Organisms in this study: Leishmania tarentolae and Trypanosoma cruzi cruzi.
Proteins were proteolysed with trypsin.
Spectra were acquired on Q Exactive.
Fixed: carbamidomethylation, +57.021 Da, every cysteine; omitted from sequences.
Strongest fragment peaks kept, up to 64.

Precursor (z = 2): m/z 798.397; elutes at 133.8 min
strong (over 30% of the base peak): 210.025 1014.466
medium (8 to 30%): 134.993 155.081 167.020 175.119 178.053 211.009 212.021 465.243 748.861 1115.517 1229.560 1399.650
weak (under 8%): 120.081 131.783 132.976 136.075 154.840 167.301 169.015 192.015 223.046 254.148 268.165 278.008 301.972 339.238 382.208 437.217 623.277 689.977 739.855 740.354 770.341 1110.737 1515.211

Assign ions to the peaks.
m/z 175.119: y(1)
m/z 437.217: y(3)
m/z 623.277: y(5)
m/z 770.341: y(6)
m/z 1014.466: y(8)
m/z 1115.517: y(9)
m/z 1229.560: y(10)
m/z 1399.650: y(12)
m/z 748.861: y(13)++
m/z 254.148: b(3)
m/z 739.855: y(13)-H2O++
m/z 740.354: y(13)-NH3++
m/z 268.165: internal-PGL
m/z 382.208: internal-PGLN
m/z 120.081: imm. F

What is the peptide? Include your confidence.
1. VPGLNTPFFGEFDR: almost certain